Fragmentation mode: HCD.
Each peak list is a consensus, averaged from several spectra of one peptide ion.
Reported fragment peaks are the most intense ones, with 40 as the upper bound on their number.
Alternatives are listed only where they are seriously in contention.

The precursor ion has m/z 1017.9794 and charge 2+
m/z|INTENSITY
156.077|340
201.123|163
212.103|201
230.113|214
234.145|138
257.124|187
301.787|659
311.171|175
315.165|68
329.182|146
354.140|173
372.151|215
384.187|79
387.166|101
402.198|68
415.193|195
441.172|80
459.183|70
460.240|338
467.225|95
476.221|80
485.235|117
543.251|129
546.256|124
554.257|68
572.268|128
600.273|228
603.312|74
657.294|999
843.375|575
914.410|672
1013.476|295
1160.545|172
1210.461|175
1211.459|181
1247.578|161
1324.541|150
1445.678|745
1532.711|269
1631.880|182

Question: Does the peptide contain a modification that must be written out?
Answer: None to report.

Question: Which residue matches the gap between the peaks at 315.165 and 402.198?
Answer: Spacing 87.033 -> serine (S), residue mass 87.032.

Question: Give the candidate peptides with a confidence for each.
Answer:
- ISNSTSPTSFVAWGGGAGTTH: confident

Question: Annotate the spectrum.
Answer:
m/z 156.077: y1
m/z 257.124: y2
m/z 415.193: y4
m/z 543.251: y6
m/z 600.273: y7
m/z 657.294: y8
m/z 843.375: y9
m/z 914.410: y10
m/z 1013.476: y11
m/z 1160.545: y12
m/z 1247.578: y13
m/z 1445.678: y15
m/z 1532.711: y16
m/z 201.123: b2
m/z 315.165: b3
m/z 402.198: b4
m/z 384.187: b4-18
m/z 485.235: b5-18
m/z 572.268: b6-18
m/z 212.103: int. AGT-18
m/z 230.113: int. AGT
m/z 603.312: int. PTSFVA